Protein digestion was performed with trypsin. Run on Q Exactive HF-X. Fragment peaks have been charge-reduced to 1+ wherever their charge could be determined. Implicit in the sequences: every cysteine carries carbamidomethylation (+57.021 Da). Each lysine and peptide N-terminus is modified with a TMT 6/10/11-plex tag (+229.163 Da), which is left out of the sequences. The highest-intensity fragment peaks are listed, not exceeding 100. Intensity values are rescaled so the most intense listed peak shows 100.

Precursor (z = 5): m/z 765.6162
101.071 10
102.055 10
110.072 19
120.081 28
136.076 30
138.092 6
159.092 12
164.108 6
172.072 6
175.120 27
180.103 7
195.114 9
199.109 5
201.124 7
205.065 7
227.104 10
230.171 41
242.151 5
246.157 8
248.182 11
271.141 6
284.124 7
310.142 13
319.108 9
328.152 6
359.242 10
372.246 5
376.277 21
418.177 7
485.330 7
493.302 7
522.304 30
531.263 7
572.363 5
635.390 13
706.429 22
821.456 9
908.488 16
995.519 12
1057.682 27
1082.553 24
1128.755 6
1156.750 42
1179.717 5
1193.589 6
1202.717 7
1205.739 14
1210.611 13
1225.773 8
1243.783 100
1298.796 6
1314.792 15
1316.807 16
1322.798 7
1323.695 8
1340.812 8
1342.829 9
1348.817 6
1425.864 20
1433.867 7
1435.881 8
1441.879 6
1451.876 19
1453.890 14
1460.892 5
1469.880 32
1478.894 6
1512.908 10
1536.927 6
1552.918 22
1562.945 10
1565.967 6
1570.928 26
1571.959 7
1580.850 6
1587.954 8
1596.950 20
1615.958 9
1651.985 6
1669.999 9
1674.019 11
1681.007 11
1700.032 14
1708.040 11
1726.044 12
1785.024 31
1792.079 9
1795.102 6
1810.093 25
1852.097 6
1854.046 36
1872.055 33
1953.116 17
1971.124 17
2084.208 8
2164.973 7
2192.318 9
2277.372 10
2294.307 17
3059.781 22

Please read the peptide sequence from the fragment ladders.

Charge 5+ and m/z 765.6162 put the neutral mass of the precursor at 3823.045 Da.

y series (read from the C-terminus; start 19.018, water plus a proton):
y1 175.120: +156.102 = R
y2 246.157: +71.037 = A
y3 359.242: +113.085 = L/I
y4 522.304: +163.062 = Y
y5 635.390: +113.086 = L/I
y6 706.429: +71.039 = A
y7 821.456: +115.027 = D
y8 908.488: +87.032 = S
y9 995.519: +87.031 = S
y10 1082.553: +87.034 = S
y11 1210.611: +128.058 = Q
y12 1323.695: +113.084 = L/I
Delta (MH+ - last y): 2500.36 = a gap that this step does not resolve

Reading the b ions from the N-terminus, with a proton (1.007) as the start:
b2 372.246: +371.239 = tentatively A + A, after taking off the terminal +229.16
b3 485.330: +113.084 = L/I
b4 572.363: +87.033 = S
b? 1057.682: +485.319 = possibly K(+229.16) + Q
b? 1156.750: +99.068 = V
b? 1243.783: +87.033 = S
b? 1469.880: +226.097 = possibly E + P
b? 1570.928: +101.048 = T
b? 1669.999: +99.071 = V
b? 1785.024: +115.025 = D
b? 1872.055: +87.031 = S
b? 1971.124: +99.069 = V
b? 2084.208: +113.084 = L/I

b 2084.208 plus y 1323.695 differs from the neutral mass plus two protons by 417.16 = a gap that this step does not resolve

These steps get as far as <371.239>LS<485.319>VS<226.097>TVDSVL<417.16>LQSSSDALYLAR, leaving the gaps open. L is written for L/I.

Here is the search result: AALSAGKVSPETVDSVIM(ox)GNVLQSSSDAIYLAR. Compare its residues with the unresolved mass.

(tmt)-AA accounts for the 371.239 gap (calc. 371.237).
AGK(tmt) accounts for the 485.319 gap (calc. 485.316).
PE accounts for the 226.097 gap (calc. 226.095).
M(ox)GNV accounts for the 417.16 gap (calc. 417.168).
Calculated mass 3823.044 Da; observed 3823.045 Da.

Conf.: very high
Matched peaks: y1 175.12 | y2 246.16 | y3 359.24 | y4 522.30 | y5 635.39 | y6 706.43 | y7 821.46 | y8 908.49 | y9 995.52 | y10 1082.55 | y11 1210.61 | y12 1323.70 | b2 372.25 | b3 485.33 | b4 572.36 | b7 1057.68 | b8 1156.75 | b9 1243.78 | b11 1469.88 | b12 1570.93 | b13 1670.00 | b14 1785.02 | b15 1872.06 | b16 1971.12 | b17 2084.21 | y11-NH3 1193.59 | b9-H2O 1225.77 | b11-H2O 1451.88 | b12-H2O 1552.92 | b13-H2O 1651.99 | b15-H2O 1854.05 | b16-H2O 1953.12 | a8 1128.76 | a11 1441.88 | internal GN 172.07 | internal PE-CO 199.11 | internal LS 201.12 | internal M(ox)G 205.07 | internal PE 227.10 | internal LQ 242.15 | internal GNV 271.14 | internal PET-H2O 310.14 | internal M(ox)GN 319.11 | internal PET 328.15 | internal M(ox)GNV 418.18 | imm. Q 101.07 | imm. E 102.06 | imm. Y 136.08 | cleaved tag 230.17